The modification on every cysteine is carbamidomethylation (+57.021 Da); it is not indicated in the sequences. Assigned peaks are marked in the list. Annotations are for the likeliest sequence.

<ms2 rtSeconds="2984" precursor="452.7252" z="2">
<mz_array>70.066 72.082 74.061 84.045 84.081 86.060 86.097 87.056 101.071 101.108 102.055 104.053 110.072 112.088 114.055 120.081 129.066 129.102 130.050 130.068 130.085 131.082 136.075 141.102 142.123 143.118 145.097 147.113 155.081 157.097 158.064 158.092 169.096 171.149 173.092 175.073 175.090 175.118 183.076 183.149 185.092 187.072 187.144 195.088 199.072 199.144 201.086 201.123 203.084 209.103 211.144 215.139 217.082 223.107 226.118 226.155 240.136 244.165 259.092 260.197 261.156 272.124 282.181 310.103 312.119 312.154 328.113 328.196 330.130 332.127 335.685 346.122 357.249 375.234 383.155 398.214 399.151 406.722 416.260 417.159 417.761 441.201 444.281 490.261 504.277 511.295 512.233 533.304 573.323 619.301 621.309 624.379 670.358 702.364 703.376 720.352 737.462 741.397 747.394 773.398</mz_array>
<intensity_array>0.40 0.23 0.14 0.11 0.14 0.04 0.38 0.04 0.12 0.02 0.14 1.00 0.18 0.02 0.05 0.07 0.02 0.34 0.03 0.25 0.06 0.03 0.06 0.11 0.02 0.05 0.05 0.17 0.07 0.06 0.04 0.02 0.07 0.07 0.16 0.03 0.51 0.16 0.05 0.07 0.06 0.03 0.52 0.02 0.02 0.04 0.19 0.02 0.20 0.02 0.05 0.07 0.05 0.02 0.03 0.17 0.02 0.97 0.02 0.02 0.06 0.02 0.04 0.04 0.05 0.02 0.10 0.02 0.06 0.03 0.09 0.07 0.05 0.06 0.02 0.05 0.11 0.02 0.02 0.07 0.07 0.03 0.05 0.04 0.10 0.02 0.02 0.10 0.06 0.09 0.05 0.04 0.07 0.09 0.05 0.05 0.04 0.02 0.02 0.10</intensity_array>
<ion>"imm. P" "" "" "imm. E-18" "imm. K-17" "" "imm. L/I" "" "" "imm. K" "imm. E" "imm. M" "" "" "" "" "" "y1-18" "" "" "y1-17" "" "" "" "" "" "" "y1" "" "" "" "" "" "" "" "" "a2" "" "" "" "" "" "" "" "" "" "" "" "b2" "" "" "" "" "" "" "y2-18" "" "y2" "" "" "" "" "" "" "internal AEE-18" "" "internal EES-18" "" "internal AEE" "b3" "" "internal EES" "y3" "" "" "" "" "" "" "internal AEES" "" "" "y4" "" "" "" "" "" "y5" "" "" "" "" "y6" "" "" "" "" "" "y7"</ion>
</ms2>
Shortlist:
- MAEESIPK (high)
Mods: none; Chemical formula: C38H65N9O14S; Error: -1.5 ppm; Bonds covered: 7 of 7; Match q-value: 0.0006; Measured neutral mass: 903.436 Da; Stretches of unproven order: none
Another precursor seems to contribute: TIEAEAAHGTVTR, 3+, precursor 452.57. Ions: y1 175.12, b2 215.14, y3 375.23, y5 533.30, y6 670.36, y7 741.40

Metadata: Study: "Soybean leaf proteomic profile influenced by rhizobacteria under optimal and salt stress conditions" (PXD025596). Source species: Glycine max. Sample details: material: leaf; setting: growth chamber, vermiculite; time: 28 days after planting. The proteins underwent trypsin digestion. The experiment used Q Exactive HF as its mass spectrometer.